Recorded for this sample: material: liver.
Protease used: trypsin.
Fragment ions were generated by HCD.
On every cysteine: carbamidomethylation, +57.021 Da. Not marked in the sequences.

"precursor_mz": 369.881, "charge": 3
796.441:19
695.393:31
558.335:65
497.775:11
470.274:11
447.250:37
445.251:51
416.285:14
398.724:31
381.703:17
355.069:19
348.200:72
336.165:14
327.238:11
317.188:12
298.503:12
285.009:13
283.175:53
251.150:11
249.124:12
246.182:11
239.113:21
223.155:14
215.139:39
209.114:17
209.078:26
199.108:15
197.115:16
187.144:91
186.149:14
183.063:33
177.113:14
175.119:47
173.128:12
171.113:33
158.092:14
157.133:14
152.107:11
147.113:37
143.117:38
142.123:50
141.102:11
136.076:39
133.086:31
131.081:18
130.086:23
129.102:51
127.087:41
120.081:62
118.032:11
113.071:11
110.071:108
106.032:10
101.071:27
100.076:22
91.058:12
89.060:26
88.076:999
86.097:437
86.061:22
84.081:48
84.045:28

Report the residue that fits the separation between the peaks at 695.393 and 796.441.
The gap comes to 101.048. The residue that fits is threonine (T), residue mass 101.048.

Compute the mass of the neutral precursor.
1106.621 Da, obtained as 3 × (m/z − 1.00728).

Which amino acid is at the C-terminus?
Arginine, written R.

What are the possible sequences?
ITPTHIQAAR (secure)

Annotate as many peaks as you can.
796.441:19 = y7
695.393:31 = y6
558.335:65 = y5
497.775:11 = y9(2+)
470.274:11 = n/a
447.250:37 = y8(2+)
445.251:51 = y4
416.285:14 = n/a
398.724:31 = y7(2+)
381.703:17 = n/a
355.069:19 = n/a
348.200:72 = y6(2+)
336.165:14 = int PTH
327.238:11 = n/a
317.188:12 = n/a
298.503:12 = y8(3+)
285.009:13 = n/a
283.175:53 = n/a
251.150:11 = n/a
249.124:12 = n/a
246.182:11 = n/a
239.113:21 = n/a
223.155:14 = n/a
215.139:39 = b2
209.114:17 = n/a
209.078:26 = n/a
199.108:15 = n/a
197.115:16 = n/a
187.144:91 = a2
186.149:14 = n/a
183.063:33 = n/a
177.113:14 = n/a
175.119:47 = y1
173.128:12 = n/a
171.113:33 = n/a
158.092:14 = y1-NH3
157.133:14 = n/a
152.107:11 = n/a
147.113:37 = n/a
143.117:38 = n/a
142.123:50 = n/a
141.102:11 = n/a
136.076:39 = n/a
133.086:31 = n/a
131.081:18 = n/a
130.086:23 = n/a
129.102:51 = n/a
127.087:41 = n/a
120.081:62 = n/a
118.032:11 = n/a
113.071:11 = n/a
110.071:108 = H immonium
106.032:10 = n/a
101.071:27 = Q immonium
100.076:22 = n/a
91.058:12 = n/a
89.060:26 = n/a
88.076:999 = n/a
86.097:437 = L/I immonium
86.061:22 = n/a
84.081:48 = n/a
84.045:28 = Q-NH3 immonium